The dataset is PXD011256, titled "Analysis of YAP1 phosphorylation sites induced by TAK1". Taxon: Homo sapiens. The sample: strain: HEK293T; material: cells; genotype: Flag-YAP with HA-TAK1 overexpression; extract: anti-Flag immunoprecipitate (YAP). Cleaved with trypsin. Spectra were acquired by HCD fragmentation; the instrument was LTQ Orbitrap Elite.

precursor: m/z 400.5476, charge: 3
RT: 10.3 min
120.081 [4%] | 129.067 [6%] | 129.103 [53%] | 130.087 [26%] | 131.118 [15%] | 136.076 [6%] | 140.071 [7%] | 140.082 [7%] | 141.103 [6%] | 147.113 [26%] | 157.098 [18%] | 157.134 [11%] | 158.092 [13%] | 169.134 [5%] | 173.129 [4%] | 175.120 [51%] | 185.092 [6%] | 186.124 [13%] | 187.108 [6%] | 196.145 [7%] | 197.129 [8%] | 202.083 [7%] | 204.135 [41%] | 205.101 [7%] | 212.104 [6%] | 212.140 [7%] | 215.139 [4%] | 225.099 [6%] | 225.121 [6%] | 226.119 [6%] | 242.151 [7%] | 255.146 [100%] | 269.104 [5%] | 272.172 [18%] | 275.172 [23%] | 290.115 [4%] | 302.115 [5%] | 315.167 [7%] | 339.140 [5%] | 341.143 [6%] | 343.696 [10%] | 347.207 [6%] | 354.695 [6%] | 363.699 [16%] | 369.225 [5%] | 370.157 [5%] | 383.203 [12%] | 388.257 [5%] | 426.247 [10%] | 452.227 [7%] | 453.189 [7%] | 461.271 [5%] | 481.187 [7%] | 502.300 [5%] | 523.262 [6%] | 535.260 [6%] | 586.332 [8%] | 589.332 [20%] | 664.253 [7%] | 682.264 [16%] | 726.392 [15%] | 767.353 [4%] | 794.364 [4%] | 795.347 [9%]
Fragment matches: 147.113 y1 | 204.135 y2 | 275.172 y3 | 388.257 y4 | 502.300 y5 | 589.332 y6 | 726.392 y7 | 363.699 y7 2+ | 242.151 b2 | 129.103 y1-H2O | 130.087 y1-NH3 | 186.124 y2-H2O | 187.108 y2-NH3 | 354.695 y7-H2O 2+ | 535.260 y10-NH3 2+ | 794.364 b7-H2O | 795.347 b7-NH3 | 315.167 int SNL | 339.140 int HSN | 370.157 int TMH | 452.227 int HSNL
Assignment: IQTMHSNLAGK
Posterior probability: 99%
Calculated monoisotopic mass: 1198.6128 Da | Precursor mass error: +6.8 ppm | Intensity explained: 40% | Bonds covered: 8 of 10 | Source protein: Polyadenylate-binding protein 4 (PABPC4, Q13310) | Location: 579-589 | Organism: Homo sapiens